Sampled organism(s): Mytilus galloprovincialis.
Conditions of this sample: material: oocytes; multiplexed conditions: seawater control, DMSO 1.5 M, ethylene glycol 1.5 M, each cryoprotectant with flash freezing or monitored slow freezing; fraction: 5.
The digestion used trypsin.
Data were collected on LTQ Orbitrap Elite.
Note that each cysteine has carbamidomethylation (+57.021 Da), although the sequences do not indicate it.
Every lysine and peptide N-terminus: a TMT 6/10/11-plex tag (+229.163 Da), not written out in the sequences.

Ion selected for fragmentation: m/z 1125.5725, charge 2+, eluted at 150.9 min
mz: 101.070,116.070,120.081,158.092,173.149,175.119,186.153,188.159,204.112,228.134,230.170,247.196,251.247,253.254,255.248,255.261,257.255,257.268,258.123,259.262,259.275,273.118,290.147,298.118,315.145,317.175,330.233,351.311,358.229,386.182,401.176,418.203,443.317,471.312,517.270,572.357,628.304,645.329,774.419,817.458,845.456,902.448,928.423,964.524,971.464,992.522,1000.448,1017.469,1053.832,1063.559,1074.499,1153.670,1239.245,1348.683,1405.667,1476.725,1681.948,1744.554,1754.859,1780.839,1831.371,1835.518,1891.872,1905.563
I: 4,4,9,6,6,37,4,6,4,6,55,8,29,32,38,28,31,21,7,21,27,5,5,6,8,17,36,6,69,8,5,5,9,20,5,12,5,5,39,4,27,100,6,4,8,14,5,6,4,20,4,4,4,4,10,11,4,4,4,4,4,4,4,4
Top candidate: QITSDAFALGN(deam)AWQVQDR
Confidence in the match: confident
PTMs: deamidation on N11
Elemental formula: C96[13C]4H153N26[15N]O32
Theoretical neutral mass: 2249.1280 Da
Precursor mass error: +1.1 ppm
Share of listed intensity explained: 62%
Bond coverage: 15 of 17
Measured neutral mass: 2249.130 Da
Order taken from the database: S4-D5, A12-W13
Fragment assignments:
Imm-Q 101.070
Imm-F 120.081
y_1-NH3 158.092
y_1 175.119
int(QV) 228.134
cleaved tag 230.170
int(AW) 258.123
y_2-NH3 273.118
y_2 290.147
int(WQ) 315.145
a_1 330.233
b_1 358.229
int(AWQ) 386.182
y_3-NH3 401.176
y_3 418.203
a_2 443.317
b_2 471.312
y_4 517.270
b_3 572.357
y_5-NH3 628.304
y_5 645.329
b_5 774.419
a_6 817.458
b_6 845.456
y_7 902.448
a_7 964.524
b_7 992.522
y_8-NH3 1000.448
y_8 1017.469
b_8 1063.559
y_9 1074.499
b_11 1348.683
y_12 1405.667
y_13 1476.725